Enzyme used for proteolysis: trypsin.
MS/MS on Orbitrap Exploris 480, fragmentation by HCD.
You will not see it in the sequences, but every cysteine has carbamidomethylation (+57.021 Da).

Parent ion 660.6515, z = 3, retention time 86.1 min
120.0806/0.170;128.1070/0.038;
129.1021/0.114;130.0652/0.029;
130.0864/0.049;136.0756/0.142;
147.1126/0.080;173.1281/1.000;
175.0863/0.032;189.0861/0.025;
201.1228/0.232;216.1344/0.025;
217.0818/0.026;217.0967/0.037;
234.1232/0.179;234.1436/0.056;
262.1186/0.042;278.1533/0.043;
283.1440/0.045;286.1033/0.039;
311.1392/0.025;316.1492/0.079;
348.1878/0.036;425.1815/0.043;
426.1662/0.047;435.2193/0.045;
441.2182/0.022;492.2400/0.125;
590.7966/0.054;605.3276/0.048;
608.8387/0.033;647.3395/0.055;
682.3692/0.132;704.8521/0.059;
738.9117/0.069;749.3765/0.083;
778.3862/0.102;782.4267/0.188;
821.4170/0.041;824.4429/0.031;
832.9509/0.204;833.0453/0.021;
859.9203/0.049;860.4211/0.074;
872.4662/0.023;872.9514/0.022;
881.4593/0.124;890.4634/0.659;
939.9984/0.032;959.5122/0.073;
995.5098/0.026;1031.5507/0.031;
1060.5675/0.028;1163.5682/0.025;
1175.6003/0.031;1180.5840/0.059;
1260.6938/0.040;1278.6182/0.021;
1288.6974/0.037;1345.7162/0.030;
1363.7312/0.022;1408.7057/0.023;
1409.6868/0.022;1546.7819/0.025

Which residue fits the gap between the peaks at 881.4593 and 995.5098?
That is a gap of 114.0505, so it matches asparagine (N) (residue mass 114.0429).

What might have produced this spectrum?
1) NFYFDIGQNNRGIYMK (confidence 99%)

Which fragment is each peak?
m/z 234.1232: a2
m/z 120.0806: imm. F
m/z 136.0756: imm. Y
m/z 881.4593: y7
m/z 129.1021: y1-H2O
m/z 778.3862: y13++
m/z 147.1126: y1
m/z 860.4211: y14++ isotope
m/z 1180.5840: y10
m/z 704.8521: y12++
m/z 647.3395: y11++
m/z 590.7966: y10++
m/z 130.0864: y1-NH3
m/z 859.9203: y14++
m/z 426.1662: internal YFD
m/z 425.1815: b3
m/z 278.1533: y2
m/z 262.1186: b2
m/z 995.5098: y8
m/z 1163.5682: y10-NH3
m/z 1408.7057: y12
m/z 441.2182: y3

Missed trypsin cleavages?
1 skipped, after R11.